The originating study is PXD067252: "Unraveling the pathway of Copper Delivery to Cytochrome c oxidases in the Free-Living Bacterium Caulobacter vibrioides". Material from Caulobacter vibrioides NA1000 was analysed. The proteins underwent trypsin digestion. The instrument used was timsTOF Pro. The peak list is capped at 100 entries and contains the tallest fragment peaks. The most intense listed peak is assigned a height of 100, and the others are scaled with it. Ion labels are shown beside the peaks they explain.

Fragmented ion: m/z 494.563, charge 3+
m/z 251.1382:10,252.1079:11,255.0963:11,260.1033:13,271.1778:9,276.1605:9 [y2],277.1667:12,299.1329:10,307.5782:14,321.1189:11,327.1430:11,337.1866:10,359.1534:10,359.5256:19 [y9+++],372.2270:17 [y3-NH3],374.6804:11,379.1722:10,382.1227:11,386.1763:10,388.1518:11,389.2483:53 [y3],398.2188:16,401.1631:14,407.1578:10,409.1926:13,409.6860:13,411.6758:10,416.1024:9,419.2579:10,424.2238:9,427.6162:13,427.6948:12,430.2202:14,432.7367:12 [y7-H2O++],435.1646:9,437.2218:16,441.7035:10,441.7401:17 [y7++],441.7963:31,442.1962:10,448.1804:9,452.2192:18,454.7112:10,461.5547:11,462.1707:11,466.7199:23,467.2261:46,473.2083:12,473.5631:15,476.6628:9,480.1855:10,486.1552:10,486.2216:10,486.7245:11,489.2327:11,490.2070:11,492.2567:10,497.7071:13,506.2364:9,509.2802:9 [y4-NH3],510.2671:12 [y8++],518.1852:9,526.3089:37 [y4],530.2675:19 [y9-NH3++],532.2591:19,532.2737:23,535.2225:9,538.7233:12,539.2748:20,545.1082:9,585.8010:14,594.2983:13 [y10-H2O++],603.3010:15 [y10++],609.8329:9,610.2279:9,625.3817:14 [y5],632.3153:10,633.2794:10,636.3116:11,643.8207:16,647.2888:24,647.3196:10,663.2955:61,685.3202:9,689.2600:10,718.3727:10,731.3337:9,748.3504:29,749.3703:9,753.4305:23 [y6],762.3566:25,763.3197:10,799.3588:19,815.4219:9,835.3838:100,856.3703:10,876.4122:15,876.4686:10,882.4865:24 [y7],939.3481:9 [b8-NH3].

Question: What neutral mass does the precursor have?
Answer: 1480.667 Da, from (m/z − 1.00728) × 3.

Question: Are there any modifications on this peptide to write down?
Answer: Yes, this peptide carries oxidation on M2.

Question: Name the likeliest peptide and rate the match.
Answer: EM[+15.9949]EGHEQVHLTR [99%]